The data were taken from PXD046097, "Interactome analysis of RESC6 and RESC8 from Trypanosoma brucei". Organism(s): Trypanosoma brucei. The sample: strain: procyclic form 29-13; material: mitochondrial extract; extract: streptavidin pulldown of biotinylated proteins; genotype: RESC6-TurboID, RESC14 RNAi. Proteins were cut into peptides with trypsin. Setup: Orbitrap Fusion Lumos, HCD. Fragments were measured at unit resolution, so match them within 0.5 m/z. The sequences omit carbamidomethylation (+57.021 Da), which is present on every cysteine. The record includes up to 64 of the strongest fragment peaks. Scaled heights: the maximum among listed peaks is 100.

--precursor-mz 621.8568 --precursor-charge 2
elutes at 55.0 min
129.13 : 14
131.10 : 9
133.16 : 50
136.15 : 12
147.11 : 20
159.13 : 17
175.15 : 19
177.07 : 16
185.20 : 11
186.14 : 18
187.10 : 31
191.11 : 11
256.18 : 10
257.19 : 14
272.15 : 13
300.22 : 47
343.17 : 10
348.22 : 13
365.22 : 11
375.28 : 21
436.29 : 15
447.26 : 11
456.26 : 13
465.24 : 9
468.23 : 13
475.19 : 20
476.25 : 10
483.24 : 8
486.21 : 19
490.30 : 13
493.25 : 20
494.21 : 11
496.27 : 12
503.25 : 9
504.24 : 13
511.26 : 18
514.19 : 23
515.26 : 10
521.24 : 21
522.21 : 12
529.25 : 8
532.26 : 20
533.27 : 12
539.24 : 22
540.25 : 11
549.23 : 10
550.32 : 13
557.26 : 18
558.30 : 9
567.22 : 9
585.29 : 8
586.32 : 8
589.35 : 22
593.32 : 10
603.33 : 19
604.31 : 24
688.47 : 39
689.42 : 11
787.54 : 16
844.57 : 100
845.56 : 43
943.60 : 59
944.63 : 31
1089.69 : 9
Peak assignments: 159.13 is a2, 175.15 is y1, 187.10 is b2, 256.18 is y2-18, 257.19 is y2-17, 272.15 is a3, 300.22 is b3, 375.28 is y3, 456.26 is b5, 490.30 is y4, 589.35 is y5, 688.47 is y6, 689.42 is y6 M+1, 787.54 is y7, 844.57 is y8, 845.56 is y8 M+1, 943.60 is y9, 944.63 is y9 M+1
Proposed sequence: DAIVGVVVDTVR, almost certain, 99%
Modifications: none | Error: +0.9 ppm | Share of listed intensity explained: 44% | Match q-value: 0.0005 | Source protein: Uncharacterized protein (Tb05.27M3.474, Q57Z60) | Protein positions: 484-495 | Species: Trypanosoma brucei | Stretches of unproven order: D1-A2, T10-V11